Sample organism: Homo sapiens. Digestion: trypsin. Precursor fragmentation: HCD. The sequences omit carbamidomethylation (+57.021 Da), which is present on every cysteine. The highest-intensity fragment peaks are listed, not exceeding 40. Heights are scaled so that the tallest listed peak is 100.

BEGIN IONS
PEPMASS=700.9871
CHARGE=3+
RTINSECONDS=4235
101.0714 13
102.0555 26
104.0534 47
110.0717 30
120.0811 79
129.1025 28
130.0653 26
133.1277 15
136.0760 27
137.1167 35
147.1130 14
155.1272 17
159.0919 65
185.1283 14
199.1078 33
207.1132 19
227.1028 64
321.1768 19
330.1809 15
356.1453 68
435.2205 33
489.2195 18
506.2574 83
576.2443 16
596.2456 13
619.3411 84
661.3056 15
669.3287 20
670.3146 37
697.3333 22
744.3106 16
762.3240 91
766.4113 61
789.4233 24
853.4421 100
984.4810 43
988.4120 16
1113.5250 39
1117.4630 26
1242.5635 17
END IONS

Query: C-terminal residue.
Lysine [K].

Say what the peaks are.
{"imm(E)": 102.0555, "imm(M)": 104.0534, "imm(F)": 120.0811, "y1-H2O": 129.1025, "y1": 147.1130, "imm(W)": 159.0919, "int(IA)": 185.1283, "int(PE-CO)": 199.1078, "int(PE)": 227.1028, "y3": 321.1768, "a3": 330.1809, "int(PEE)": 356.1453, "y4": 435.2205, "y5": 506.2574, "b5": 576.2443, "y6": 619.3411, "y12-H2O^2+": 661.3056, "y12^2+": 670.3146, "b6-H2O": 744.3106, "b6": 762.3240, "y7": 766.4113, "y8": 853.4421, "y9": 984.4810, "b8": 988.4120, "y10": 1113.5250, "b9": 1117.4630, "y11": 1242.5635}

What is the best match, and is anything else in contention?
1. NKDMSWPEEMSFIANSSK (prob. 0.99)

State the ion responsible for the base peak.
m/z 853.4421 represents y8, namely the last 8 residues (SFIANSSK), charge 1+.

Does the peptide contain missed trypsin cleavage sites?
Yes, 1; the enzyme did not cut after K2.

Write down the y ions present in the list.
y1, y3, y4, y5, y6, y7, y8, y9, y10, y11 and y12.